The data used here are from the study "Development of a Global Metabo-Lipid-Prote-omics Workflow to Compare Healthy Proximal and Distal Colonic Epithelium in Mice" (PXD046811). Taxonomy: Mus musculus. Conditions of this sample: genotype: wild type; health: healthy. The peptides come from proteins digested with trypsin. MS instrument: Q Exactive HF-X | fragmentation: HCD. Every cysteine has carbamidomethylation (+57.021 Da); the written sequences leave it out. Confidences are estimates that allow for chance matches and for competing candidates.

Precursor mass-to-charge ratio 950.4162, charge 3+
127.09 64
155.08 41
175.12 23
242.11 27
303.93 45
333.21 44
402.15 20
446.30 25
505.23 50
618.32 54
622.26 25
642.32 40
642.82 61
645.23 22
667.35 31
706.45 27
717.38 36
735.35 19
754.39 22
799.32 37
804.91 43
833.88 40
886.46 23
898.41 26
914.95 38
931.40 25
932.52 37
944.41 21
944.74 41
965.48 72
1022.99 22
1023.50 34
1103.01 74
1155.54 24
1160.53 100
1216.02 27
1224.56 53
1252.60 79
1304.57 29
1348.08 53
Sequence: GPSCQDCDTGYTRVPSGLYLGTCER (0.99)
Chemical formula: C116H181N35O43S3; Calculated mass: 2848.2215 Da; Bonds covered: 18 of 24; Protein: Basement membrane-specific heparan sulfate proteoglycan core protein (Hspg2, Q05793); Protein positions: 1134-1158; Species: Mus musculus; Observed mass: 2848.227 Da
Peak assignments:
127.09 64 a2
155.08 41 b2
175.12 23 y1
242.11 27 b3
303.93 45 ?
333.21 44 ?
402.15 20 b4
446.30 25 ?
505.23 50 ?
618.32 54 ?
622.26 25 y5
642.32 40 ?
642.82 61 ?
645.23 22 b6
667.35 31 ?
706.45 27 ?
717.38 36 ?
735.35 19 y6
754.39 22 y13^2
799.32 37 b14^2
804.91 43 y14^2
833.88 40 ?
886.46 23 y15^2
898.41 26 y7
914.95 38 y16^2
931.40 25 y24^3
932.52 37 ?
944.41 21 p-H2O^3
944.74 41 p-NH3^3
965.48 72 y17^2
1022.99 22 y18^2
1023.50 34 y18^2 isotope
1103.01 74 y19^2
1155.54 24 y10
1160.53 100 y20^2
1216.02 27 y21-NH3^2
1224.56 53 y21^2
1252.60 79 y11
1304.57 29 y22^2
1348.08 53 y23^2